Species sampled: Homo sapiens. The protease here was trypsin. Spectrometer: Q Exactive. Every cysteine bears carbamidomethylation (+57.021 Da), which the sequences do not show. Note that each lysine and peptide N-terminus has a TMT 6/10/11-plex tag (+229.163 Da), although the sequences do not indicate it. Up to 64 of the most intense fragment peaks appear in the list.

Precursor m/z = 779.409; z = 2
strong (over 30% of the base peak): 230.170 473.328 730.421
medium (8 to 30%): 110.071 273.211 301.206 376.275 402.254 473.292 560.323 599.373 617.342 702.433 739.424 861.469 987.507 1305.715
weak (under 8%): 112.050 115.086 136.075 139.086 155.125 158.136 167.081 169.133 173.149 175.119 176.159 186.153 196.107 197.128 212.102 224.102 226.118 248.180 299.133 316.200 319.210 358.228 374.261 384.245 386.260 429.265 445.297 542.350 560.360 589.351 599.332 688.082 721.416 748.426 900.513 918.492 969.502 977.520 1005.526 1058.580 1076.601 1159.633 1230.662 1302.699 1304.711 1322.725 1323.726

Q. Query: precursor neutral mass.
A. Computed: 1556.803 Da. Method: (m/z − 1.00728) × 2.

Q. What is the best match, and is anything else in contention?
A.
* ATASGIMGS[Phospho]PK, confident, 99%

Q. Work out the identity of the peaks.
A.
230.170 → tag ion
273.211 → a1
301.206 → b1
374.261 → a2
376.275 → y1
384.245 → b2-H2O
402.254 → b2
445.297 → a3
473.292 → b3
473.328 → y2
542.350 → y3-H3PO4
560.323 → b4
589.351 → a5
599.332 → b5-H2O
599.373 → y4-H3PO4
617.342 → b5
861.469 → b7
900.513 → y7-H3PO4
918.492 → b8
987.507 → b9-H3PO4
1058.580 → y9-H3PO4
1159.633 → y10-H3PO4